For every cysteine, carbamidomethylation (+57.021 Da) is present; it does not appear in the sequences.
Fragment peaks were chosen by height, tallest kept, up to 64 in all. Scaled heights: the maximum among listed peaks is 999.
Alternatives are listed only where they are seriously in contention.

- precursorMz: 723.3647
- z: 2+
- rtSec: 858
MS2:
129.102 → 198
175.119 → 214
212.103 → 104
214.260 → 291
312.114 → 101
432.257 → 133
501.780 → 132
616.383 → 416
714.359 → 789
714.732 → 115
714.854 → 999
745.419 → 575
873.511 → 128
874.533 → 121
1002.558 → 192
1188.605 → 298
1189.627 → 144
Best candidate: QEADEKEALKER [very strong]
Elemental formula: C59H100N18O24; Precursor mass error: -0.6 ppm; Share of listed intensity explained: 80%; Backbone bonds with an ion: 7 of 11; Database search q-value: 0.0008
Fragment matches: p-NH3++ = 714.854, p-H2O++ = 714.359, y6 = 745.419, y5 = 616.383, y10 = 1188.605, y1 = 175.119, y8 = 1002.558, y3 = 432.257, y8++ = 501.780, y7 = 873.511, b3-NH3 = 312.114

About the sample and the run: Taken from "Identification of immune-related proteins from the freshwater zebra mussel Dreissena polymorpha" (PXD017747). The sample derives from Dreissena polymorpha. The proteins underwent trypsin digestion. Instrument | Q Exactive HF.